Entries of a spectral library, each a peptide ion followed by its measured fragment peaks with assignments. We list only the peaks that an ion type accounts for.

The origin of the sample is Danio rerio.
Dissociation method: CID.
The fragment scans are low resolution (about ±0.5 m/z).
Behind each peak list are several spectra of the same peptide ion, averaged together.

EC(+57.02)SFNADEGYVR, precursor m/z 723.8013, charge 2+
[274.20,2812] <y2>
[359.20,2357] <b3-H2O>
[437.20,2106] <y3>
[494.20,5391] <y4>
[506.20,1577] <b4-H2O>
[620.20,2133] <b5-H2O>
[623.40,4177] <y5>
[714.80,4880] <precursor-H2O(2+)>
[738.40,10000] <y6>
[739.40,3525] <y6 M+1>
[809.40,6460] <y7>
[810.40,2593] <y7 M+1>
[923.40,7212] <y8>
[992.40,1407] <b9-H2O>
[1070.60,2346] <y9>
[1155.40,2024] <b10-H2O>
[1157.60,3081] <y10>
[1254.60,2205] <b11-H2O>
ID confidence: near certain

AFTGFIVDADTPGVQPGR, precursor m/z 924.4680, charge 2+
[329.20,3877] <y3>
[439.20,966] <y4-H2O>
[440.20,1326] <y4-NH3>
[457.20,3162] <y4>
[458.20,1281] <y4 M+1>
[613.40,955] <y6>
[619.40,1112] <b6-H2O>
[637.40,990] <b6>
[710.40,10000] <y7>
[711.40,3867] <y7 M+1>
[718.40,1472] <b7-H2O>
[736.40,1454] <b7>
[811.40,3435] <y8>
[812.60,1632] <y8 M+1>
[851.40,1224] <b8>
[904.40,1819] <b9-H2O>
[908.40,1331] <y9-H2O>
[915.40,5039] <precursor-H2O(2+)>
[997.60,1434] <y10>
[1019.60,1078] <b10-H2O>
[1037.60,1750] <b10>
[1038.60,1305] <b10 M+1>
[1094.60,1022] <y11-H2O>
[1112.60,2537] <y11>
[1113.60,1364] <y11 M+1>
[1120.60,1613] <b11-H2O>
[1121.60,1051] <b11-H2O M+1>
[1138.60,5229] <b11>
[1139.60,3054] <b11 M+1>
[1211.60,2311] <y12>
[1212.60,1247] <y12 M+1>
[1373.80,1163] <b14-H2O>
[1391.60,2627] <b14>
[1501.80,1597] <b15-H2O>
[1519.80,3118] <b15>
[1520.80,2910] <b15 M+1>
ID confidence: near certain

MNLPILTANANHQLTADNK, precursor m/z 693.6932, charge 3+
[246.00,822] <b2>
[261.20,607] <y2>
[359.20,1632] <b3>
[552.20,306] <b5-NH3>
[612.40,1488] <y17(3+)>
[649.00,353] <y12(2+)>
[682.40,885] <b6>
[688.00,936] <precursor-H2O(3+)>
[756.00,353] <y14(2+)>
[812.60,448] <y15(2+)>
[861.20,10000] <y16(2+)>
[910.00,601] <b17(2+)>
[917.60,3318] <y17(2+)>
[974.60,1146] <y18(2+)>
ID confidence: near certain

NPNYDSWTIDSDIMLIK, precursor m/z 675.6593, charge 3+
[373.20,1229] <y3>
[504.40,1077] <y4>
[524.40,1287] <y9(2+)>
[537.20,3689] <b9-H2O(2+)>
[647.40,1340] <b11(2+)>
[668.00,1252] <y11(2+)>
[670.00,10000] <precursor-H2O(3+)>
[732.60,854] <y6>
[761.60,1664] <b13(2+)>
[819.40,1530] <y7>
[820.40,902] <y7 M+1>
[827.00,1674] <b14(2+)>
[877.40,1101] <b7>
[883.40,5220] <b15(2+)>
[934.60,5410] <y8>
[940.00,6182] <b16(2+)>
[978.40,1967] <b8>
ID confidence: near certain

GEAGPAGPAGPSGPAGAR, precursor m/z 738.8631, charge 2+
[303.00,878] <y3>
[394.00,919] <b5-H2O>
[465.20,2122] <b6-H2O>
[469.20,1161] <y11(2+)>
[471.20,1225] <y5>
[483.20,1155] <b6>
[497.80,1340] <y12(2+)>
[522.20,3225] <b7-H2O>
[528.20,1741] <y6>
[540.20,1522] <b7>
[581.80,6694] <y14(2+)>
[610.20,4897] <y15(2+)>
[615.40,692] <y7>
[619.20,770] <b8-H2O>
[645.80,4578] <y16(2+)>
[690.20,2235] <b9-H2O>
[708.40,1613] <b9>
[709.40,951] <b9 M+1>
[712.40,6494] <y8>
[729.80,2715] <precursor-H2O(2+)>
[747.40,1520] <b10-H2O>
[748.40,762] <b10-H2O M+1>
[765.40,1201] <b10>
[769.40,7622] <y9>
[840.40,876] <y10>
[931.40,937] <b12-H2O>
[937.40,10000] <y11>
[949.40,733] <b12>
[994.60,6572] <y12>
[1162.60,1150] <y14>
[1163.60,675] <y14 M+1>
[1174.60,792] <b15>
[1284.60,618] <b17-H2O>
[1302.60,831] <b17>
[1303.60,632] <b17 M+1>
ID confidence: near certain

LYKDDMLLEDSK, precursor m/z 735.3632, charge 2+
[349.20,2635] <y3>
[520.40,4902] <b4>
[591.40,3310] <y5>
[597.40,9918] <y10(2+)>
[635.40,3732] <b5>
[704.40,3989] <y6>
[726.40,4775] <precursor-H2O(2+)>
[766.40,1562] <b6>
[835.40,4077] <y7>
[950.60,4024] <y8>
[951.60,1773] <y8 M+1>
[1065.60,10000] <y9>
[1066.60,4943] <y9 M+1>
[1121.60,2750] <b9>
[1193.60,2733] <y10>
[1194.60,1709] <y10 M+1>
[1236.60,6436] <b10>
[1237.60,5262] <b10 M+1>
ID confidence: near certain